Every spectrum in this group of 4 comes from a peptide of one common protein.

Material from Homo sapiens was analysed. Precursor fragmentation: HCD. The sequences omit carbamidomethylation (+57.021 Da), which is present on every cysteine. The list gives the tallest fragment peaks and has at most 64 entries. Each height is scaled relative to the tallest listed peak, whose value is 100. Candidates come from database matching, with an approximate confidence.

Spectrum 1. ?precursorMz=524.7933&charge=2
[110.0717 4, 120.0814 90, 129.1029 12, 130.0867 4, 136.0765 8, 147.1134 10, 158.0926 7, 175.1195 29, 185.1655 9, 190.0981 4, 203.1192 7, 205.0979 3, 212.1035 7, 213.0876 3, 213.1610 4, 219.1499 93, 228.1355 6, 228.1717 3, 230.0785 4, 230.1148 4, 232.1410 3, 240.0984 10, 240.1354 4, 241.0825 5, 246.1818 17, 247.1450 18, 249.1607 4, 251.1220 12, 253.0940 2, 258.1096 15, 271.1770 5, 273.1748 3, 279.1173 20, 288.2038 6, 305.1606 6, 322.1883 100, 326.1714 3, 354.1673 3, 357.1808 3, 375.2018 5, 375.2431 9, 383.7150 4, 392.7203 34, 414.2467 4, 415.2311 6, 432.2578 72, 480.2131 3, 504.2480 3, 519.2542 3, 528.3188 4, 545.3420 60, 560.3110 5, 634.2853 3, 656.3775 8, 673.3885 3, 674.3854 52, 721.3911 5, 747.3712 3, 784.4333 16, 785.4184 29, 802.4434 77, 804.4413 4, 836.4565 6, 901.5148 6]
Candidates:
- FVQEIGSLR 99%
Matched peaks: 219.1499 (a2), 120.0814 (imm. F), 802.4434 (y7), 432.2578 (y4), 545.3420 (y5), 674.3854 (y6), 392.7203 (y7-H2O++), 785.4184 (y7-NH3), 175.1195 (y1), 247.1450 (b2), 784.4333 (y7-H2O), 258.1096 (int QE), 240.0984 (int QE-H2O), 656.3775 (y6-H2O), 158.0926 (y1-NH3), 228.1355 (int VQ), 288.2038 (y2), 901.5148 (y8), 415.2311 (y4-NH3), 375.2018 (b3), 271.1770 (y2-NH3), 230.1148 (int QE-CO), 414.2467 (y4-H2O), 528.3188 (y5-NH3), 273.1748 (y5++), 504.2480 (b4), 357.1808 (int VQE)

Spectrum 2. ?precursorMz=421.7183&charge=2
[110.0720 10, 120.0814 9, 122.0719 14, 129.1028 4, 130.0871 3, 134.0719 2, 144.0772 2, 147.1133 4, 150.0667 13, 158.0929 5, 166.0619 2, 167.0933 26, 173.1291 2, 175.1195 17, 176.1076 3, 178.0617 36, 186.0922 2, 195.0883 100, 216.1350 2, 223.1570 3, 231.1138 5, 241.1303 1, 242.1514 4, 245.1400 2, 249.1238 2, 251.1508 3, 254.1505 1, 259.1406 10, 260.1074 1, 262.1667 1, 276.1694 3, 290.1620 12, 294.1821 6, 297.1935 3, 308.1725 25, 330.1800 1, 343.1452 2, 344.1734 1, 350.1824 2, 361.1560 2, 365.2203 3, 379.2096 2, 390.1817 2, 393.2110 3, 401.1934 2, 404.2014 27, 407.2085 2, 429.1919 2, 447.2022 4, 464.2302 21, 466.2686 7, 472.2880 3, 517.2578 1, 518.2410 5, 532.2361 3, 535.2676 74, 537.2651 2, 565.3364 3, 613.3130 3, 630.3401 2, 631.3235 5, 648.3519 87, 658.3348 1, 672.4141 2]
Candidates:
- GHLAGMTR 99%
Matched peaks: 195.0883 (b2), 648.3519 (y6), 535.2676 (y5), 167.0933 (a2), 308.1725 (b3), 464.2302 (y4), 175.1195 (y1), 290.1620 (b3-H2O), 110.0720 (imm. H), 259.1406 (y2-NH3), 158.0929 (y1-NH3), 518.2410 (y5-NH3), 631.3235 (y6-NH3), 447.2022 (y4-NH3), 242.1514 (int LAG), 393.2110 (y7++), 251.1508 (int HL), 276.1694 (y2), 223.1570 (int HL-CO), 390.1817 (y3-NH3), 407.2085 (y3), 361.1560 (int AGMT), 630.3401 (y6-H2O), 379.2096 (b4), 260.1074 (int AGM), 517.2578 (y5-H2O)

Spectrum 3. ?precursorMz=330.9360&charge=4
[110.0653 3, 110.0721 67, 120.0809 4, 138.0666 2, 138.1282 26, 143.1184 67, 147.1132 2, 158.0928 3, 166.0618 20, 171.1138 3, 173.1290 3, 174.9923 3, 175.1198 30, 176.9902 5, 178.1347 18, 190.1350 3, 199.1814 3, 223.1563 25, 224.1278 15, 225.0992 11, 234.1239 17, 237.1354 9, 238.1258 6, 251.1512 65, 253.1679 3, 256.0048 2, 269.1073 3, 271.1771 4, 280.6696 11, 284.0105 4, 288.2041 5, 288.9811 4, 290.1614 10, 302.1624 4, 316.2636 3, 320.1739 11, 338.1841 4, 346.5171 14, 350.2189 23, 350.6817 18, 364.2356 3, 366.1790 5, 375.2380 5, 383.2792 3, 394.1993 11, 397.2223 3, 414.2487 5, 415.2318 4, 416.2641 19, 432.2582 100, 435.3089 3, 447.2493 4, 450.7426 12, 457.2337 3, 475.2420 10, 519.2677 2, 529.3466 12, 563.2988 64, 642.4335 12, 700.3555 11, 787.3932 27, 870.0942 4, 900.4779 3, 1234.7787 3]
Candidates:
- GLLHLSHMGSLR 99%
Matched peaks: 432.2582 (y4), 143.1184 (a2), 110.0721 (imm. H), 251.1512 (int LH), 563.2988 (y5), 175.1198 (y1), 787.3932 (y7), 223.1563 (int LH-CO), 350.6817 (y6++), 234.1239 (y6+++), 346.5171 (y9+++), 450.7426 (y8++), 700.3555 (y6), 394.1993 (y7++), 320.1739 (int HLS-H2O), 225.0992 (int SH), 475.2420 (int HLSH), 288.2041 (y2), 375.2380 (y3), 414.2487 (y4-H2O), 338.1841 (int HLS), 415.2318 (y4-NH3), 271.1771 (y2-NH3), 158.0928 (y1-NH3), 364.2356 (int LLH), 900.4779 (y8), 269.1073 (int HM), 171.1138 (b2), 519.2677 (y9++)

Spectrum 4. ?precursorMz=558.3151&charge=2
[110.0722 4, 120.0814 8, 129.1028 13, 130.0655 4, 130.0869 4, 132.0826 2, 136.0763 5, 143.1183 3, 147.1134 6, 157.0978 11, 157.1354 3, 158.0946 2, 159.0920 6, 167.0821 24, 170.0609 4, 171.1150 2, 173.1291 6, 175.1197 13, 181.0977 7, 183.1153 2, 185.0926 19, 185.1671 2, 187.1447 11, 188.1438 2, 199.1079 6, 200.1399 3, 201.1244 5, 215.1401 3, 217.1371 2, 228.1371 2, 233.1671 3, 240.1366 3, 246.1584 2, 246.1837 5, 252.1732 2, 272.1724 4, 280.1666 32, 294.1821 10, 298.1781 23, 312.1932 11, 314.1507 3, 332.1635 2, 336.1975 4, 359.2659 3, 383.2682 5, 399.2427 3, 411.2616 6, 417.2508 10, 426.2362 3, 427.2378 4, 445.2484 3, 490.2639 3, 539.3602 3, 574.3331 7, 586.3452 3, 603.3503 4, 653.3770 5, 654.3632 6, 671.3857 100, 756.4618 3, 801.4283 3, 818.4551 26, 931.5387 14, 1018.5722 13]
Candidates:
- PSLFPSLQAR 99%
Matched peaks: 671.3857 (y6), 280.1666 (b3-H2O), 818.4551 (y7), 167.0821 (b2-H2O), 298.1781 (b3), 185.0926 (b2), 931.5387 (y8), 175.1197 (y1), 1018.5722 (y9), 157.0978 (a2), 417.2508 (a4), 120.0814 (imm. F), 574.3331 (y5), 654.3632 (y6-NH3), 173.1291 (int SL-CO), 201.1244 (int SL), 653.3770 (y6-H2O), 336.1975 (y6++), 427.2378 (b4-H2O), 314.1507 (int FPS-H2O), 426.2362 (int PSLQ), 801.4283 (y7-NH3), 445.2484 (b4), 246.1584 (y2), 183.1153 (int SL-H2O), 332.1635 (int FPS), 158.0946 (y1-NH3)

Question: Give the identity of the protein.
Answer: F-box/LRR-repeat protein 14 (FBXL14, Q8N1E6).

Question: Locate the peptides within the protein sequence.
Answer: PSLFPSLQAR (59-68), FVQEIGSLR (112-120), GHLAGMTR (188-195), GLLHLSHMGSLR (245-256).

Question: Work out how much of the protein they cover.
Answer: 39 out of 418 residues (9%).